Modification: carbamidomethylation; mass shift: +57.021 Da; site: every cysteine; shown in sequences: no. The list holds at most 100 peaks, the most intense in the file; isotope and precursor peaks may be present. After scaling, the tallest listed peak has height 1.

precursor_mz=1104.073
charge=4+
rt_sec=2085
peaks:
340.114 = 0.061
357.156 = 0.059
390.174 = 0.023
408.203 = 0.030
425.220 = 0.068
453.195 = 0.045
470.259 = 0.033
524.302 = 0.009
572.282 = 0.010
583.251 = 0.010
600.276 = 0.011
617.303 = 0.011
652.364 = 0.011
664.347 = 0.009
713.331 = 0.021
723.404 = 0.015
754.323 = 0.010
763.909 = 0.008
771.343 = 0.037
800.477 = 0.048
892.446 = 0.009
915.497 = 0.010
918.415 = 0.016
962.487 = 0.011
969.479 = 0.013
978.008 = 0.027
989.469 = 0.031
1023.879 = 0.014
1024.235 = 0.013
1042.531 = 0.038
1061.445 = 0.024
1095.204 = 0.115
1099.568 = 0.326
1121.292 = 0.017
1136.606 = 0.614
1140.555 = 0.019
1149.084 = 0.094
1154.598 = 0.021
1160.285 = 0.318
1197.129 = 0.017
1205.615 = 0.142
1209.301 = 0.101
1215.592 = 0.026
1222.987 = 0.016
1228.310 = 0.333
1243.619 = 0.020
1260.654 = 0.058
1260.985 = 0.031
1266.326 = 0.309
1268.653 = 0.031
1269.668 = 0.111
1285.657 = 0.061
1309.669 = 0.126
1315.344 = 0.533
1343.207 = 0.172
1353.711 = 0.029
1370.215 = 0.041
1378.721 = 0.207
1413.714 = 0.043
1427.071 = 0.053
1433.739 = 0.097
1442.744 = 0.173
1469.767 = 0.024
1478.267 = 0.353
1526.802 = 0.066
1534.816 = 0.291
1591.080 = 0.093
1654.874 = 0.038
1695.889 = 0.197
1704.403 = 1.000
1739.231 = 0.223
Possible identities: {"QNNIFNGFAPEILAQAFKINVETAQQLQNQQDNRGNIVK": "high"}
Chemical formula: C193H306N58O61
Calculated mass: 4412.2625 Da
Share of listed intensity explained: 84%
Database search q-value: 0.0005
Taxon: Arabidopsis thaliana
Observed mass: 4412.263 Da
Order taken from the database: Q1-N3, P10-I12, N20-V21, T23-Q25, N29-Q31, N33-K39
Fragment ions:
b_3	357.156
int NGFA	390.174
b_5-NH3	600.276
b_5	617.303
int PEILAQ	652.364
b_6-H2O	713.331
y_13 2+	763.909
b_7-NH3	771.343
y_7	800.477
y_8	915.497
b_8-NH3	918.415
y_17-NH3 2+	969.479
y_17 2+	978.008
y_18 2+	1042.531
parent-H2O 4+	1099.568
y_30 3+	1136.606
y_20-NH3 2+	1140.555
y_20 2+	1149.084
y_10-NH3	1154.598
y_31 3+	1160.285
y_21 2+	1205.615
y_32 3+	1209.301
y_33 3+	1228.310
y_22-H2O 2+	1260.654
y_34 3+	1266.326
y_22 2+	1269.668
y_11	1285.657
y_35 3+	1315.344
y_23 2+	1343.207
y_24-NH3 2+	1370.215
y_24 2+	1378.721
y_12	1413.714
y_25-H2O 2+	1433.739
y_25 2+	1442.744
y_26-NH3 2+	1469.767
y_26 2+	1478.267
y_13	1526.802
y_27 2+	1534.816
y_14	1654.874
y_30-NH3 2+	1695.889
y_30 2+	1704.403

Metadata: The sample was sourced from Arabidopsis thaliana. The sample: material: rosette leaf, StrepTactin affinity eluate. Cleavage enzyme: trypsin. MS instrument: Q Exactive.